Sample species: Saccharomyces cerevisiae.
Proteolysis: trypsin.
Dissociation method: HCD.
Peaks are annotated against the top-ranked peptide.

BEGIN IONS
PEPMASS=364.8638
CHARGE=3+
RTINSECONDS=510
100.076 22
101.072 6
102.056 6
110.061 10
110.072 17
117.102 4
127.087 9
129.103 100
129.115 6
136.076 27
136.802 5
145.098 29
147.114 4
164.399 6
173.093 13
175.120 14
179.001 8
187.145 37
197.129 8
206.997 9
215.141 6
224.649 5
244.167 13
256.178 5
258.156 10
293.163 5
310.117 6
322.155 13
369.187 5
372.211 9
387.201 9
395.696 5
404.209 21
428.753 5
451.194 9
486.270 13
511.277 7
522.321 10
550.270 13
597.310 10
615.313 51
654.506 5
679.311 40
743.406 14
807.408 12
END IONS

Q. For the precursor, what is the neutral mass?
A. A neutral mass of 1091.570 Da follows from (m/z − 1.00728) × 3.

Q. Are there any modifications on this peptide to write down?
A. Yes (oxidation on M8).

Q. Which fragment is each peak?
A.
175.120 → y1
322.155 → y2
451.194 → y3
550.270 → y4
679.311 → y5
807.408 → y6
404.209 → y6²⁺
511.277 → y8²⁺
173.093 → b2
258.156 → y2-CH4SO
387.201 → y3-CH4SO
486.270 → y4-CH4SO
615.313 → y5-CH4SO
743.406 → y6-CH4SO
372.211 → y6-CH4SO²⁺
395.696 → y6-NH3²⁺
145.098 → a2
102.056 → imm E
129.115 → imm R

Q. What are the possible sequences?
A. ATLKEVEM[+15.9949]R [very high]

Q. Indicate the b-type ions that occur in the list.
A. b2.

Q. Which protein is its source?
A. ATP synthase subunit gamma, mitochondrial (ATP3, P38077), residues 34 to 42.

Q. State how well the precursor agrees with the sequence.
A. The expected m/z is 364.8621, making the error +4.6 ppm.